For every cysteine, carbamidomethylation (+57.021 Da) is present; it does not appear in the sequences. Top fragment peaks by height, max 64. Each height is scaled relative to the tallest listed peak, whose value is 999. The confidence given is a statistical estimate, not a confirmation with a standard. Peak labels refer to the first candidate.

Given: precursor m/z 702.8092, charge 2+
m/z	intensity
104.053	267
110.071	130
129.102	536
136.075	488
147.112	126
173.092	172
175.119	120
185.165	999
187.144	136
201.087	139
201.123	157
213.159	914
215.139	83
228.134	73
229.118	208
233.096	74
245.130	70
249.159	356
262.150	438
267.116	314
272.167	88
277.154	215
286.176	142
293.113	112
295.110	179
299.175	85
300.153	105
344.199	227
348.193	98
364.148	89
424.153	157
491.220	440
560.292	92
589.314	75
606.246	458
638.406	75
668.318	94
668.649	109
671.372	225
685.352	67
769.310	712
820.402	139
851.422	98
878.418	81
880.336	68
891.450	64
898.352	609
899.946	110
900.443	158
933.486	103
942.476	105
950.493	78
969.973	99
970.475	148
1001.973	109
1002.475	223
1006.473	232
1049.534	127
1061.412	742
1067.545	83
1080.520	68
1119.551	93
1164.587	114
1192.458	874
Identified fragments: 175.119 -> y1+, 262.150 -> y2+, 491.220 -> y5+, 606.246 -> y6+, 769.310 -> y7+, 898.352 -> y8+, 1061.412 -> y9+, 1192.458 -> y10+, 213.159 -> b2+, 344.199 -> b3+, 295.110 -> y6-NH3++, 880.336 -> y8-H2O+, 185.165 -> a2+, 245.130 -> int IM, 293.113 -> int YE, 424.153 -> int MYE, 104.053 -> immonium M, 136.075 -> immonium Y
Sequence: VIMYEYN(+0.98)GGDSR, 99%
Mods: deamidation on N7
Elemental formula: C60H89N15O22S
Mass error: +0.8 ppm
Share of listed intensity explained: 56%
Stretches of unproven order: V1-I2, G8-D10

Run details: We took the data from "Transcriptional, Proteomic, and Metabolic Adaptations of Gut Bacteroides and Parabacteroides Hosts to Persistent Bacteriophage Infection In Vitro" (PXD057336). The sample was digested using trypsin. Mass spectrometer Orbitrap Exploris 480, fragmentation HCD.